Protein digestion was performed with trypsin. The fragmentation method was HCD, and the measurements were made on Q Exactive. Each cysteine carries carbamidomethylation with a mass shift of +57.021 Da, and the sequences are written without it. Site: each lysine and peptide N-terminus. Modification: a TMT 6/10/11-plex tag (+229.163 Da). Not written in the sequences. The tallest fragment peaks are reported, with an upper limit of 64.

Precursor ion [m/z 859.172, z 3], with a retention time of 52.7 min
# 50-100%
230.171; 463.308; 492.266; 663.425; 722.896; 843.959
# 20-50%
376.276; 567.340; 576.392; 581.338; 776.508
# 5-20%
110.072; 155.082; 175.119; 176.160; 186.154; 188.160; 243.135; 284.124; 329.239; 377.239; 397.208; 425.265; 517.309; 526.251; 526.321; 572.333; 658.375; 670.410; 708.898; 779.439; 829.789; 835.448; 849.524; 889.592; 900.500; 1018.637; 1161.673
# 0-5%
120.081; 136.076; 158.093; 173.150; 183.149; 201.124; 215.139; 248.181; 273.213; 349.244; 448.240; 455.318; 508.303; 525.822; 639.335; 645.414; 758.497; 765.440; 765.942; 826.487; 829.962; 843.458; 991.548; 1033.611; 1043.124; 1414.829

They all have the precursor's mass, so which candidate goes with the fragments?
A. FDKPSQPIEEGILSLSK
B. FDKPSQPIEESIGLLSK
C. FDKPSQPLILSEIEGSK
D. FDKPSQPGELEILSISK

The peptide is FDKPSQPGELEILSISK (D). Matched b and y ion counts: 17 for A, 12 for B, 11 for C and 21 for D.

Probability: 0.99
Ions assigned:
120.081  imm F
155.082  internal-PG
201.124  internal-LS
215.139  internal-EL-CO
230.171  intact tag
243.135  internal-EL
284.124  internal-PGE
349.244  a(1)+
376.276  y(1)+
377.239  b(1)+
397.208  internal-PGEL
425.265  b(3)++
455.318  internal-KP
463.308  y(2)+
492.266  b(2)+
508.303  b(5)-H2O++
517.309  b(5)++
526.251  internal-PGELE
572.333  b(6)-H2O++
576.392  y(3)+
581.338  b(6)++
639.335  internal-PGELEI
645.414  y(4)-H2O+
658.375  b(8)++
663.425  y(4)+
670.410  internal-KPSQ
722.896  b(9)++
758.497  y(5)-H2O+
776.508  y(5)+
779.439  b(10)++
835.448  b(11)-NH3++
843.959  b(11)++
849.524  b(3)+
889.592  y(6)+
900.500  b(12)++
991.548  b(14)-H2O++
1018.637  y(7)+
1033.611  b(5)+
1161.673  b(6)+
1414.829  y(11)+